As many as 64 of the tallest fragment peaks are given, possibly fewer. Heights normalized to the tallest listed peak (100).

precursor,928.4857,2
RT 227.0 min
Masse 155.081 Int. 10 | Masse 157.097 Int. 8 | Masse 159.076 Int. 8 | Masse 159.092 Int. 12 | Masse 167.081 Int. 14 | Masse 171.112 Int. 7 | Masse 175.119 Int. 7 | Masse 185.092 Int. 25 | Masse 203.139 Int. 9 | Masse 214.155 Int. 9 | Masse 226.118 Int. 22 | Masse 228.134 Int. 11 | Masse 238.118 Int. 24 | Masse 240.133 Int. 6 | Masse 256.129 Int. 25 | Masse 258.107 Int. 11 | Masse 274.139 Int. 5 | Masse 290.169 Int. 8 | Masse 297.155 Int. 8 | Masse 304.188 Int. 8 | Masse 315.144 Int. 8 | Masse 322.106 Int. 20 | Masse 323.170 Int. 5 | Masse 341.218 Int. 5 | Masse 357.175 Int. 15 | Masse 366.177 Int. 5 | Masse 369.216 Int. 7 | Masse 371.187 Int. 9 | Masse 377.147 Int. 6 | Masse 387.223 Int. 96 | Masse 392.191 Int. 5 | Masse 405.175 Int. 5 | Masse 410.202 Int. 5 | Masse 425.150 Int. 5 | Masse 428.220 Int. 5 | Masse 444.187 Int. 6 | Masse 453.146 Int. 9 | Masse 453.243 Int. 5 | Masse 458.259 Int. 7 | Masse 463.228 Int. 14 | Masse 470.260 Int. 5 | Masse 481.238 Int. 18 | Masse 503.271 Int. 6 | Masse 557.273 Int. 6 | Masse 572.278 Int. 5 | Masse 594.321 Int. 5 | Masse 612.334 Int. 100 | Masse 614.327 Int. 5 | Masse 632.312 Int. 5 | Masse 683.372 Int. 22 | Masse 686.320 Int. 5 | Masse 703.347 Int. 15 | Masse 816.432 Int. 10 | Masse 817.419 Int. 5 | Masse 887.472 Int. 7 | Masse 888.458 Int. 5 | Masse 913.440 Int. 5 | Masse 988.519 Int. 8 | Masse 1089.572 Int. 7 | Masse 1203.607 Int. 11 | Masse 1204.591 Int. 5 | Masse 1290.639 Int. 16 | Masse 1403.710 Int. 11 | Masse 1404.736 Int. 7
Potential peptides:
- VQEIWQEFLAPGAPSAI (confident, 99%)
Molecular formula: C87H130N20O25
Explained intensity: 55%
Cleavages seen: 10 of 16
Observed mass: 1854.957 Da
Specificity: one end was not made by the enzyme
What each peak is:
612.334	y7
387.223	y4
256.129	APS internal
238.118	APS-H2O internal
226.118	APG internal
683.372	y8
481.238	PGAPSA internal
357.175	b3
159.092	Imm-W
228.134	b2
203.139	y2
290.169	y3
297.155	APGA internal
369.216	y4-H2O
458.259	y5
557.273	QEIW internal
444.187	WQE internal
913.440	b7
323.170	PGAP internal
594.321	y7-H2O
470.260	b4
410.202	PGAPS internal
405.175	QEF internal

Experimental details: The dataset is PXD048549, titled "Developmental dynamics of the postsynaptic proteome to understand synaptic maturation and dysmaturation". Species in the dataset: Callithrix jacchus and Mus musculus. The study tracks how the protein composition of the postsynaptic density changes during brain development in mice (2 to 12 weeks) and common marmosets (0 to 24 months) using label-free proteomics of purified postsynaptic density fractions. This dataset holds a single marmoset brain run, so it supports no within-dataset comparison. Experimental condition: health: normal; time: adult; extract: postsynaptic density fraction. The sample was digested using trypsin. The instrument was Q Exactive HF-X, and the fragmentation method was HCD.